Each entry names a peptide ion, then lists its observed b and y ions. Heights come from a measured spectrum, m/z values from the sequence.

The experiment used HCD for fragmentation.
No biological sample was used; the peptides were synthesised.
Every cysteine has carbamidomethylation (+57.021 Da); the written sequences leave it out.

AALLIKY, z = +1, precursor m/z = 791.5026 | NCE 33
143.081|3.0 b2
256.166|100.0 b3
310.176|38.0 y2
369.250|85.0 b4
423.260|11.0 y3
482.334|10.0 b5
536.344|4.0 y4
649.428|3.0 y5

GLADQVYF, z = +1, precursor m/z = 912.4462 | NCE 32
171.113|83.1 b2
242.150|72.9 b3
329.150|40.7 y2
357.177|100.0 b4
485.235|66.1 b5
584.304|84.8 b6
747.367|11.9 b7

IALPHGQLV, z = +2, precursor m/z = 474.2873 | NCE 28
118.086|20.0 y1
185.128|83.0 b2
231.170|14.0 y2
298.213|7.0 b3
359.206|13.0 b7^2+
382.227|5.0 y7^2+
415.748|2.0 b8^2+
416.250|3.0 y4
532.324|2.0 b5
553.309|29.0 y5
589.346|3.0 b6
650.362|100.0 y6
717.404|58.0 b7
763.446|73.0 y7
830.488|28.0 b8
834.483|68.0 y8

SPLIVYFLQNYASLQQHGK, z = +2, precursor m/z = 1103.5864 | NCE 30
185.092|23.0 b2
204.134|3.0 y2
298.176|100.0 b3
341.193|25.0 y3
411.260|65.0 b4
469.252|13.0 y4
510.329|63.0 b5
597.310|19.0 y5
673.392|25.0 b6
710.394|17.0 y6
767.394|4.0 y13^2+
797.426|36.0 y7
820.460|24.0 b7
868.464|31.0 y8
933.544|7.0 b8
1031.527|15.0 y9
1145.570|33.0 y10
1273.628|26.0 y11
1386.712|27.0 y12
1533.781|27.0 y13
1696.844|24.0 y14
1795.913|13.0 y15

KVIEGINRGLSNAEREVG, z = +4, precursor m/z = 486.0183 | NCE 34
175.108|14.7 y2
228.171|29.4 b2
330.669|8.8 y6^2+
341.255|20.6 b3
455.777|8.8 b8^2+
460.251|67.6 y4
470.297|14.7 b4
484.288|35.3 b9^2+
491.259|2.9 y14^3+
527.319|47.1 b5
540.830|38.2 b10^2+
546.641|8.8 b15^3+
589.294|100.0 y5
589.655|50.0 b16^3+
622.678|5.9 b17^3+
640.403|2.9 b6
641.367|61.7 b12^2+
651.331|23.5 y12^2+
660.331|50.0 y6
676.886|8.8 b13^2+
736.384|5.9 y14^2+
774.374|5.9 y7